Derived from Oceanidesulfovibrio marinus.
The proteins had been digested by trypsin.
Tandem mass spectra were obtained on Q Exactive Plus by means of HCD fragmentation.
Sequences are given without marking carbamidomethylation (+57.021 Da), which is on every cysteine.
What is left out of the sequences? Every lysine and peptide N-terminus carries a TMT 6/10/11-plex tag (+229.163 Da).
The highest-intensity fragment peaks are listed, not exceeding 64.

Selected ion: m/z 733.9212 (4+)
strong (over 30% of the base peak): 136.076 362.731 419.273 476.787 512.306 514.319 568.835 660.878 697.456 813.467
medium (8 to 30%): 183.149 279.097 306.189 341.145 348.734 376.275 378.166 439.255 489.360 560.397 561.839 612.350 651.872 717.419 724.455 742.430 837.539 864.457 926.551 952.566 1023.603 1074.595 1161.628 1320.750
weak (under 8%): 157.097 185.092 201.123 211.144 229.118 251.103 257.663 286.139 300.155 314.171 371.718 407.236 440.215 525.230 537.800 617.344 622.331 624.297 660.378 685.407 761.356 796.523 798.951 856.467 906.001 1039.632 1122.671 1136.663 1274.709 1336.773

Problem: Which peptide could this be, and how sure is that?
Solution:
* GVQPLLDAVVDYLPSPDQVHAIK | secure, 99%

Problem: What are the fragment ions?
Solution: 376.275 [y1 +K] | 489.360 [y2 +I] | 560.397 [y3 +A] | 697.456 [y4 +H] | 796.523 [y5 +V] | 1136.663 [y8 +PDQ] | 568.835 [y8++] | 612.350 [y9++ +S] | 1320.750 [y10 +P] | 660.878 [y10++] | 717.419 [y11++ +L] | 798.951 [y12++ +Y] | 856.467 [y13++ +D] | 906.001 [y14++ +V] | 514.319 [b3 +GVQ] | 724.455 [b5 +PL] | 837.539 [b6 +L] | 952.566 [b7 +D] | 1023.603 [b8 +A] | 1122.671 [b9 +V] | 1336.773 [b11 +VD] | 651.872 [y10-H2O++] | 157.097 [int(PS-CO)] | 183.149 [int(PL-CO)] | 185.092 [int(PS)] | 201.123 [int(LD-CO)] | 211.144 [int(PL)] | 229.118 [int(LD)] | 251.103 [int(DY-CO)] | 279.097 [int(DY)] | 286.139 [int(DAV)] | 300.155 [int(LDA)] | 314.171 [int(VVD)] | 341.145 [int(PDQ)] | 378.166 [int(VDY)] | 439.255 [int(PLLD)] | 440.215 [int(PDQV)] | 525.230 [int(PSPDQ)] | 624.297 [int(PSPDQV)] | 136.076 [Y immonium]